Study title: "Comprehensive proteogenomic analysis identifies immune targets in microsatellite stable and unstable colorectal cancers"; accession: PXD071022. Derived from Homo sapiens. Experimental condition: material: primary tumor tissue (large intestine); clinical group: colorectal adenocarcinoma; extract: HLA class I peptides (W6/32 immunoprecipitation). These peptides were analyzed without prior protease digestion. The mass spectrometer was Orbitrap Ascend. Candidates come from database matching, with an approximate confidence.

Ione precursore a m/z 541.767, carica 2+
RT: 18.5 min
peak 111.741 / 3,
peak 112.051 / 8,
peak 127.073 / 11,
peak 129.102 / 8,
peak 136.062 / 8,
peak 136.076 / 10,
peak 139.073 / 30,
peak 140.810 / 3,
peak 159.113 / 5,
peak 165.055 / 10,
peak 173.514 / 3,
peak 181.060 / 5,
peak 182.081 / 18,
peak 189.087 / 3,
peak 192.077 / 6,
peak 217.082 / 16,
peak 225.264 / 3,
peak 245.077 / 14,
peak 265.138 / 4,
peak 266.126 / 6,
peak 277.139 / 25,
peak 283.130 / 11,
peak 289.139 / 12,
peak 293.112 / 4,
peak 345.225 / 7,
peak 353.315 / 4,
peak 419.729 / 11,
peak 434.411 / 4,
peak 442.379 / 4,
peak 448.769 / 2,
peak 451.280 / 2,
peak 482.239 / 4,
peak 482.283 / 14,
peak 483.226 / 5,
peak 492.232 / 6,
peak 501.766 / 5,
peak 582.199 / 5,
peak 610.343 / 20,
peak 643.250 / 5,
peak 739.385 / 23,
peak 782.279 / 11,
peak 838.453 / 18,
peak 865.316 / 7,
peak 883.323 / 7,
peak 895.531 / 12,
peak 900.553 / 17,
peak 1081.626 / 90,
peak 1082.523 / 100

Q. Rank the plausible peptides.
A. DEVEQHRAV
Estimated probability: 99%
Other possibilities: -

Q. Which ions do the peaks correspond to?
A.
- a_2, 217.082
- b_2, 245.077
- y_3, 345.225
- y_7^2, 419.729
- y_4, 482.283
- b_8^2, 483.226
- y_5, 610.343
- y_6, 739.385
- y_7, 838.453
- parent, 1082.523

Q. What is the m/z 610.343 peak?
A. The m/z 610.343 peak is y_5, meaning the last 5 residues (QHRAV), charge 1+.

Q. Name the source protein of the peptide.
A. Cytospin-A (SPECC1L, Q69YQ0), residues 695 to 703.

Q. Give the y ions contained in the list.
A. y3, y4, y5, y6 and y7.